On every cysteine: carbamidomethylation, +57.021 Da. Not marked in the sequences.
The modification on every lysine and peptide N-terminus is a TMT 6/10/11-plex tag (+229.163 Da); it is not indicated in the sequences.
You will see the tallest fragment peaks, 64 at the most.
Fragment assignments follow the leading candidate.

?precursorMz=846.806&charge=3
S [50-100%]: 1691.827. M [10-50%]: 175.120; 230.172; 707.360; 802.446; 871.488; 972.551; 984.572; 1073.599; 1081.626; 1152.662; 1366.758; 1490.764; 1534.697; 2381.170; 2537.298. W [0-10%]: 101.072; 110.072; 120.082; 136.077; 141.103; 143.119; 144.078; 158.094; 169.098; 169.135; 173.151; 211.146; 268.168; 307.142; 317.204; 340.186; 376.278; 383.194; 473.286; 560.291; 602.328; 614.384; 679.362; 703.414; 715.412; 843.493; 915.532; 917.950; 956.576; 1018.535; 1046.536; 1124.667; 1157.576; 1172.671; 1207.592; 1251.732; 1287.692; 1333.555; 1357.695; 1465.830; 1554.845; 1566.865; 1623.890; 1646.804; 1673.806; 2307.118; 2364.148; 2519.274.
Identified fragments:
mz,ion
175.12,y1 +R
473.29,y4 +QAV
602.33,y5 +E
715.41,y6 +L
802.45,y7 +S
915.53,y8 +I
972.55,y9 +G
1073.60,y10 +T
1172.67,y11 +V
1287.69,y12 +D
1554.85,y15 +PAV
614.38,b3 +RVE
871.49,b5 +QE
984.57,b6 +L
1081.63,b7 +P
1152.66,b8 +A
1251.73,b9 +V
1366.76,b10 +D
1465.83,b11 +V
1566.87,b12 +T
1623.89,b13 +G
158.09,y1-NH3
1018.54,y19-H2O 2+
843.49,a5
956.58,a6
1124.67,a8
268.17,PAV internal
340.19,ELP internal
383.19,PAVD internal
101.07,Imm-Q
230.17,cleaved tag
Call: RVEQELPAVDVTGISLEQAVR
Assignment confidence: confident
Formula: C107[13C]4H189N30[15N]O36
Calculated mass: 2537.4016 Da
Share of listed intensity explained: 48%
Cleavages seen: 15 of 20
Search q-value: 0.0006
From protein: Phosphoribosylformylglycinamidine synthase (purL, Q0KBH8)
Position in protein: 645-665
Taxon: Cupriavidus necator
Order taken from the database: R1-E3, Q4-E5, Q18-V20

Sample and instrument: Biological source: Cupriavidus necator H16. The sample: strain: H16; material: cells. The protein sample was treated with trypsin for digestion. Mass spectrometer: Q Exactive. The peak lists were processed by MaxQuant, which moves fragments of known charge to their 1+ m/z.